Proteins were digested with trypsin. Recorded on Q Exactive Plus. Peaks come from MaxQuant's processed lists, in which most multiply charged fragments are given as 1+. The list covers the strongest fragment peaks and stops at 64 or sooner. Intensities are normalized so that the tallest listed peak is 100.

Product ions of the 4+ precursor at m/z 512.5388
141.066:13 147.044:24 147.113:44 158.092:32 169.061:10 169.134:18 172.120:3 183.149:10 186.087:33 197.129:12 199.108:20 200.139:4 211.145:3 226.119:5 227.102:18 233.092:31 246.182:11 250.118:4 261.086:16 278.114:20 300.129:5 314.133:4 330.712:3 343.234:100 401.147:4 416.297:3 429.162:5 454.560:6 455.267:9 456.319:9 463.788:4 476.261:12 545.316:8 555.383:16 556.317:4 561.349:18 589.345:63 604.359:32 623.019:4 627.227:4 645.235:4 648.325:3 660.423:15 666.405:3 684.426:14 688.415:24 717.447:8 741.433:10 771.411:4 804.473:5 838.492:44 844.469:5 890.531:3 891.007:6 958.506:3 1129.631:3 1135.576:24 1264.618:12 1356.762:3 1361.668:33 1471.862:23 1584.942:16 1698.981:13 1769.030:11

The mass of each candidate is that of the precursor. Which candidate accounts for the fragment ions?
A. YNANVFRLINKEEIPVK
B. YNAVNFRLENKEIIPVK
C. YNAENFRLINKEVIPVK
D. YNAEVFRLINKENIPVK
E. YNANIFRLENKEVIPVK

E, which is YNANIFRLENKEVIPVK. b and y ions matched to peaks: 8 for A, 7 for B, 10 for C, 7 for D and 12 for E.

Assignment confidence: 99%
Ions assigned: y3 (343.234) | y1 (147.113) | y12 (1471.862) | b2 (278.114) | b2-NH3 (261.086) | y13 (1584.942) | y5 (555.383) | y6 (684.426) | y14 (1698.981) | y2 (246.182) | y4 (456.319) | y8-NH3 2+ (455.267) | internal NAN (300.129) | y8 2+ (463.788) | a2 (250.118) | y3 2+ (172.120)